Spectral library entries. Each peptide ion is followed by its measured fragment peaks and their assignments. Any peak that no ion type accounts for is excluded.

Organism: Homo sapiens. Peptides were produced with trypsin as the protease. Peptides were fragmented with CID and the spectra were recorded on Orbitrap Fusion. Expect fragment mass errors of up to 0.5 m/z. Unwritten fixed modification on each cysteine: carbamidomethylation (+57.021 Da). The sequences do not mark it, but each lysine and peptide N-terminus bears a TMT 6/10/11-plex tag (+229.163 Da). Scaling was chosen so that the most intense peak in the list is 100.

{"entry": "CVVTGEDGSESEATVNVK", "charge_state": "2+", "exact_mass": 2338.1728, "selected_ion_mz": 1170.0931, "mz": [390.17, 489.24, 588.37, 688.69, 789.41, 860.60, 875.37, 989.50, 990.51, 1116.66, 1117.84, 1161.03, 1205.60, 1263.68, 1349.80, 1464.77, 1479.60, 1550.53, 1650.90, 1732.70, 1750.88, 1752.12, 1864.69, 1963.85], "intensity": [16.64, 11.14, 37.06, 9.14, 18.43, 20.97, 17.74, 10.20, 78.37, 17.00, 15.21, 15.58, 11.29, 31.59, 100.00, 18.64, 18.27, 11.86, 15.15, 10.89, 8.73, 26.51, 15.56, 21.48], "annotation": ["b1", "b2", "b3", "y4", "y5", "y6", "b6", "y7", "b7", "b9-18", "b9-18 iso1", "precursor-18^2", "y9", "b10", "y11", "y12", "b12", "b13", "y14", "b15-18", "b15", "y15", "b16", "b17"]}
Reliability: confident